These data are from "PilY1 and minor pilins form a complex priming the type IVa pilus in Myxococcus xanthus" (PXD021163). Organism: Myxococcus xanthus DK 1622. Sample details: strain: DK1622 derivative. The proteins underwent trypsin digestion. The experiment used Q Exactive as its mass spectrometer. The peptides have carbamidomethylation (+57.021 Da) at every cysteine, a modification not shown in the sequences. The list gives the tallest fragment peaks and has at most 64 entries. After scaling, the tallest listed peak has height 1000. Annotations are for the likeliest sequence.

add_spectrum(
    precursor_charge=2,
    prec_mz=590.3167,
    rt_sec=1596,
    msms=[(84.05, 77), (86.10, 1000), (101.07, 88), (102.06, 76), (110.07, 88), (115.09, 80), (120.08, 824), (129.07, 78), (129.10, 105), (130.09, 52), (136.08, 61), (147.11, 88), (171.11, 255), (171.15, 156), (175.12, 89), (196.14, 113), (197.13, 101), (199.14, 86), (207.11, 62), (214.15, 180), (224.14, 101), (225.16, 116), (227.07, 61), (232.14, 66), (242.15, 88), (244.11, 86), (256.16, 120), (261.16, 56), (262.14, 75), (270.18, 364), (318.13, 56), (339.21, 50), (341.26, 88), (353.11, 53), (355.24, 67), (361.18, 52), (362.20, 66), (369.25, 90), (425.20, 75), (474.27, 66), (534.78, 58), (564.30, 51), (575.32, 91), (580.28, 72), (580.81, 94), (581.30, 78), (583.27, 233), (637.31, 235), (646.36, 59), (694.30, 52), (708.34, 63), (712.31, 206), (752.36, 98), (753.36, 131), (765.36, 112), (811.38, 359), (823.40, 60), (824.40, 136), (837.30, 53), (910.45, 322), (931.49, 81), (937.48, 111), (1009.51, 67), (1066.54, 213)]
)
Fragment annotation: 147.11 [y1+], 262.14 [y2+], 425.20 [y3+], 583.27 [y5+], 712.31 [y6+], 811.38 [y7+], 910.45 [y8+], 1066.54 [y10+], 171.11 [b2+], 270.18 [b3+], 369.25 [b4+], 129.10 [y1-H2O+], 130.09 [y1-NH3+], 694.30 [y6-H2O+], 341.26 [a4+], 171.15 [VV-CO internal], 199.14 [VV internal], 355.24 [GVVV internal], 84.05 [Imm-E-H2O], 86.10 [Imm-L/I], 102.06 [Imm-E], 136.08 [Imm-Y]
Best hit: IGVVVEGTYDK
Assignment confidence: 99%
Also possible: none
Modified residues: none
Elemental formula: C53H86N12O18
Calculated mass: 1178.6183 Da
Mass error: +0.5 ppm
Share of listed intensity explained: 48%
Source protein: Cytochrome c-type biogenesis protein CcmE (ccmE, Q1D7C0)
Residues: 106-116
Observed mass: 1178.619 Da
Order not fixed by the main ion series: G7-T8
Likely also present: FSSCGGGGGSFGAGGGFGSR [z=3] - 175.12 [y1+], 580.28 [y6+], 637.31 [y7+], 708.34 [y8+], 765.36 [y9+]